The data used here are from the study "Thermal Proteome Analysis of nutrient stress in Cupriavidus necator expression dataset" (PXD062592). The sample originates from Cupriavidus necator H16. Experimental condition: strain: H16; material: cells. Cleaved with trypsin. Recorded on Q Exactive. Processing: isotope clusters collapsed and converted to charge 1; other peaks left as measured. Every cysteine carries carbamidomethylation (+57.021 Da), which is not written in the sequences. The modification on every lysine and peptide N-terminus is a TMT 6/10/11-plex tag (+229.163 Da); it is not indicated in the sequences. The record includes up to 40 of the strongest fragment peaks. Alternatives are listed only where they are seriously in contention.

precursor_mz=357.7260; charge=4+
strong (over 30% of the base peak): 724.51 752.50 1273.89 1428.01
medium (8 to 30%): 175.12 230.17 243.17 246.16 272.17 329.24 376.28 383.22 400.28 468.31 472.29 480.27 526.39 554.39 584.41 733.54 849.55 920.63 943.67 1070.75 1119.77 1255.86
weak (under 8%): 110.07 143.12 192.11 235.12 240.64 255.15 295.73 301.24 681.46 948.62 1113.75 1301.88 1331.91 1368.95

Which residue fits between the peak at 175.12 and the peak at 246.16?
Measured gap 71.04 versus residue mass 71.04: a match to alanine (A).

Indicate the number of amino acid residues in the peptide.
Length: 11 residues.

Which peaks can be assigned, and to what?
175.12 y1, 246.16 y2, 383.22 y3, 192.11 y3(2+), 480.27 y4, 240.64 y4(2+), 329.24 b1, 243.17 b2(2+), 584.41 b3, 681.46 b4, 752.50 b5, 849.55 b6, 948.62 b7, 468.31 b2-17, 301.24 a1, 724.51 a5, 920.63 a7, 110.07 imm H, 230.17 tag ion

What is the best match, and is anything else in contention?
VRVPAPVPHAR
Est. probability: 99%

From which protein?
Uncharacterized protein (H16_A2520, Q0K8R3), residues 32 to 42.

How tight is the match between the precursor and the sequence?
Error in ppm: +1.7 (calculated m/z 357.7254).